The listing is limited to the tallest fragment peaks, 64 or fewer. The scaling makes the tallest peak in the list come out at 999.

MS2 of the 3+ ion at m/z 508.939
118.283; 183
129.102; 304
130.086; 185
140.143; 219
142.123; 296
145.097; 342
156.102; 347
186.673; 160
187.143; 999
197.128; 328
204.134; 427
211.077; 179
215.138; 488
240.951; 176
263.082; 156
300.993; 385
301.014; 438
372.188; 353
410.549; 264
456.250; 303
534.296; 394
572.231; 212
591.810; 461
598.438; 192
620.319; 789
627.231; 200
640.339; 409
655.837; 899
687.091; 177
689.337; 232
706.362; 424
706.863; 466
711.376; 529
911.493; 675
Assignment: ITAGDGVK[Lactyl]AHDLAGK - 90%
Mods: lactylation on K8; Theoretical neutral mass: 1523.7944 Da; Intensity explained: 64%; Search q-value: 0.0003; Order not fixed by the main ion series: G6-V7, H10-A13, G14-K15
Fragment matches: {"129.102": "y_1-H2O", "130.086": "y_1-NH3", "187.143": "a_2", "197.128": "b_2-H2O", "204.134": "y_2", "215.138": "b_2", "456.250": "y_8++", "534.296": "y_10++", "591.810": "y_11++", "620.319": "y_12++", "640.339": "y_6", "655.837": "y_13++", "706.362": "y_14++", "706.863": "y_14++ 13C", "711.376": "y_7", "911.493": "y_8"}

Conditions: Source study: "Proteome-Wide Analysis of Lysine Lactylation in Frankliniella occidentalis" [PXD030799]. Sample organism: Frankliniella sp. BIOUG14947-G11. Survey of lysine lactylation across the proteome of the western flower thrips, a vector of plant viruses. Whole thrips proteins were digested and lactylated peptides were enriched with an anti-lactyllysine antibody; there are no experimental groups. Recorded for this sample: material: whole insect; extract: anti-lactyllysine immunoaffinity enrichment. Digestion protease: trypsin. Run on Q Exactive HF, fragmented with HCD.